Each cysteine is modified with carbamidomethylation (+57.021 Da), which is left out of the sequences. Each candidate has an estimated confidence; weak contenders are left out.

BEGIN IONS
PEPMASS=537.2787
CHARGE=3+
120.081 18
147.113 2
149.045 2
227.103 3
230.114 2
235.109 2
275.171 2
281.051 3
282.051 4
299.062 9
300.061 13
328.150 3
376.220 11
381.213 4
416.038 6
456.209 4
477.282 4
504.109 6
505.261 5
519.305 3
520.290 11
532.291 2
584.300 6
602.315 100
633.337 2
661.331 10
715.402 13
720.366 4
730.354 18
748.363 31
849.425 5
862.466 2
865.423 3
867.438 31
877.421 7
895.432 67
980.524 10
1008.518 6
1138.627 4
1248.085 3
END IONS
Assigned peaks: 147.11: y1 +K; 275.17: y2 +Q; 376.22: y3 +T; 505.26: y4 +E; 602.32: y5 +P; 715.40: y6 +L; 862.47: y7 +F; 532.29: b4; 661.33: b5 +E; 748.36: b6 +S; 895.43: b7 +F; 1008.52: b8 +L; 584.30: y5-H2O; 730.35: b6-H2O; 877.42: b7-H2O; 633.34: a5; 720.37: a6; 867.44: a7; 980.52: a8; 227.10: internal PE; 230.11: internal TQ; 235.11: internal SF; 328.15: internal PET; 456.21: internal PETQ; 120.08: imm(F)
Possible sequences:
  IRDFESFLPETQK (confidence 0.99)
Modified residues: none | Chemical formula: C73H112N18O23 | Precursor error: -0.3 ppm | Intensity explained: 82% | Bond coverage: 9 of 12 | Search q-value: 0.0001 | Measured neutral mass: 1608.814 Da | Order not fixed by the main ion series: I1-F4

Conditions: The study covers Spodoptera frugiperda and Trichoplusia ni. Recorded for this sample: strain: High Five; material: cells; extract: tryptic peptides, high pH reversed-phase prefractionated; method: MaxQuant Andromeda peak list, HCD FTMS. Digest: trypsin. Fragment peaks have been charge-reduced to 1+ wherever their charge could be determined.